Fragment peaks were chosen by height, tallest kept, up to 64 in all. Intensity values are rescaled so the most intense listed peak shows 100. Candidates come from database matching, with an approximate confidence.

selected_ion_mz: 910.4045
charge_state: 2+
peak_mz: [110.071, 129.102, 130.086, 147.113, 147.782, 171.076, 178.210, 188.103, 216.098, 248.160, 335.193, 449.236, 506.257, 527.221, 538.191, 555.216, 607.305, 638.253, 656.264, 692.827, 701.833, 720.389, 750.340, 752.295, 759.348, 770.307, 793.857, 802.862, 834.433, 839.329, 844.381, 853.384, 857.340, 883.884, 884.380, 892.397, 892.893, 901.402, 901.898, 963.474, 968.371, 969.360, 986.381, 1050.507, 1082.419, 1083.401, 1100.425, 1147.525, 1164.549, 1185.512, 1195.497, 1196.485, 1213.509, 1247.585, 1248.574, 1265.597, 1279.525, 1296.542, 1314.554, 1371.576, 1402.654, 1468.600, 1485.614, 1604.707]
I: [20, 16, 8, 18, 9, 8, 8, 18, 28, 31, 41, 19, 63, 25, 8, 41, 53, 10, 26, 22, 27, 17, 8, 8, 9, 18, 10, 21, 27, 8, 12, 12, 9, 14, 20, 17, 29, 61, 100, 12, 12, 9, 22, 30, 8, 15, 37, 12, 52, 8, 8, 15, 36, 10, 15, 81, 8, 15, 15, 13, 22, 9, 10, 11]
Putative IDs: {"NTSN[+0.9840]HTNSENLTGNSTK": "high, 99%"}
PTMs: deamidation on N4 | Molecular formula: C70H114N24O33 | Calculated monoisotopic mass: 1818.7980 Da | Precursor mass error: -2.0 ppm | Bonds covered: 16 of 16 | Observed mass: 1818.794 Da | Order not fixed by the main ion series: none
Peak annotations:
m/z 901.898: precursor-NH3²⁺
m/z 1265.597: y12
m/z 506.257: y5
m/z 901.402: precursor-H2O²⁺
m/z 607.305: y6
m/z 1164.549: y11
m/z 555.216: b5
m/z 335.193: y3
m/z 1100.425: b10
m/z 1213.509: b11
m/z 248.160: y2
m/z 1050.507: y10
m/z 216.098: b2
m/z 834.433: y8
m/z 701.833: y13²⁺
m/z 656.264: b6
m/z 527.221: a5
m/z 692.827: y13-H2O²⁺
m/z 986.381: b9
m/z 1402.654: y13
m/z 802.862: y15²⁺
m/z 110.071: immonium H
m/z 449.236: y4
m/z 770.307: b7
m/z 188.103: a2
m/z 147.113: y1
m/z 720.389: y7
m/z 129.102: y1-H2O
m/z 1083.401: b10-NH3
m/z 1196.485: b11-NH3
m/z 1314.554: b12
m/z 1296.542: b12-H2O
m/z 1248.574: y12-NH3
m/z 1371.576: b13
m/z 844.381: y16-H2O²⁺
m/z 853.384: y16²⁺
m/z 968.371: b9-H2O
m/z 963.474: y9
m/z 1147.525: y11-NH3
m/z 1604.707: y15
m/z 1485.614: b14
m/z 638.253: b6-H2O
m/z 793.857: y15-H2O²⁺
m/z 1247.585: y12-H2O
m/z 969.360: b9-NH3
m/z 759.348: y14²⁺
m/z 1468.600: b14-NH3
m/z 857.340: b8
m/z 1082.419: b10-H2O
m/z 130.086: y1-NH3
m/z 752.295: b7-H2O
m/z 839.329: b8-H2O
m/z 538.191: b5-NH3
m/z 750.340: y14-H2O²⁺
m/z 1185.512: a11
m/z 1195.497: b11-H2O

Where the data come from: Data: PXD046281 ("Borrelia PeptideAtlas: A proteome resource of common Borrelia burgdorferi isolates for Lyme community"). Organism: Borreliella burgdorferi.